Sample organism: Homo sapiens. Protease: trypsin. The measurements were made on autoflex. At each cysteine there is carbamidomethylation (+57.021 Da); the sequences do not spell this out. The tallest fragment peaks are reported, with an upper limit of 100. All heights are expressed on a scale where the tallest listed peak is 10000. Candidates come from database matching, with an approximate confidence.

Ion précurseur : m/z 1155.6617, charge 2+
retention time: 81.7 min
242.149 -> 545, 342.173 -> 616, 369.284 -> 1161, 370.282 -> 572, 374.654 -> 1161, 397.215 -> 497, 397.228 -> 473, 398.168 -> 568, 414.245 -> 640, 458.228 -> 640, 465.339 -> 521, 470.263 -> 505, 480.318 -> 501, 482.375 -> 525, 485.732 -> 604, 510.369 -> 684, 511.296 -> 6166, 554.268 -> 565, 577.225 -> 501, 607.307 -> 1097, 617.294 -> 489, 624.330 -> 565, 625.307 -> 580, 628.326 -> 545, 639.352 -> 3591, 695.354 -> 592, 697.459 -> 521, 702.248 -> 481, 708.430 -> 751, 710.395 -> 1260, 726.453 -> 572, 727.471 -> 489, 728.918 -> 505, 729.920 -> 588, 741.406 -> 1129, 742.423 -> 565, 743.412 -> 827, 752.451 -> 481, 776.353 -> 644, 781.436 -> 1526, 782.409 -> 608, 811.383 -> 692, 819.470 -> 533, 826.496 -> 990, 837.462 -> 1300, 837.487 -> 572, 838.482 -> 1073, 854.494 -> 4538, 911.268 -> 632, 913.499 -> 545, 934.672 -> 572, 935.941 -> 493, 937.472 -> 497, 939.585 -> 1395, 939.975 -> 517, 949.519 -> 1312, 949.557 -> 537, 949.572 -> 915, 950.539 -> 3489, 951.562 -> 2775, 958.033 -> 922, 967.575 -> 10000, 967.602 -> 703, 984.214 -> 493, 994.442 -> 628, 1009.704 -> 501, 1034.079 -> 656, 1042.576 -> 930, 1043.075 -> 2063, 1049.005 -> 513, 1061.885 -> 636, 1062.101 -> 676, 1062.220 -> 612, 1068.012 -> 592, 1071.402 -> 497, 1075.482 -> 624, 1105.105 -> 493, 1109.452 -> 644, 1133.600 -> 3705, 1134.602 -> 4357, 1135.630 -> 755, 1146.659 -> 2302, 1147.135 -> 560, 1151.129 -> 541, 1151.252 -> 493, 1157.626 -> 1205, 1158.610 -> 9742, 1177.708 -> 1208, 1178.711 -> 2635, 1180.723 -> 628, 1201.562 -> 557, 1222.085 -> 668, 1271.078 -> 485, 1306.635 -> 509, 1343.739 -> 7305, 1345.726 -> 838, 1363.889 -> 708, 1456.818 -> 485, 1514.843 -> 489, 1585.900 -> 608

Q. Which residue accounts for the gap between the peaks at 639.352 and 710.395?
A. Gap: 71.043 | Match: alanine (A) | Residue mass: 71.037

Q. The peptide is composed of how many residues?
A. It contains 24 residues.

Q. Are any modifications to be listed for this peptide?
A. No, none.

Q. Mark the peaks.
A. 414.25 [y4]; 511.30 [y5 +P]; 639.35 [y7 +GA]; 710.40 [y8 +A]; 781.44 [y9 +A]; 949.52 [y11 +PA]; 1133.60 [y13 +PS]; 1343.74 [y15 +PL]; 1456.82 [y16 +L]; 728.92 [y16++]; 1042.58 [y22++]; 510.37 [b5]; 854.49 [b8 +TNE]; 967.58 [b9 +L]; 1177.71 [b11 +PL]; 397.22 [y4-NH3]; 1034.08 [y22-NH3++]; 708.43 [b7-NH3]; 837.46 [b8-NH3]; 949.57 [b9-H2O]; 950.54 [b9-NH3]; 826.50 [a8]; 939.59 [a9]; 1146.66 [prec-H2O++]; 1147.14 [prec-NH3++]; 1043.08 [y22++ isotope]; 1134.60 [y13 isotope]

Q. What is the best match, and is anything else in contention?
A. LLGLLTNELPLPSPAAAGAPPAAR
Estimated confidence: 99%

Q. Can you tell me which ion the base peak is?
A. The peak at m/z 967.575 is b9: the first 9 residues (LLGLLTNEL), charge 1+.

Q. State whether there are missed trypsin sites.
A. None present.

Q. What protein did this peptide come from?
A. Iron-sulfur cluster assembly factor IBA57, mitochondrial (IBA57, Q5T440), residues 70 to 93.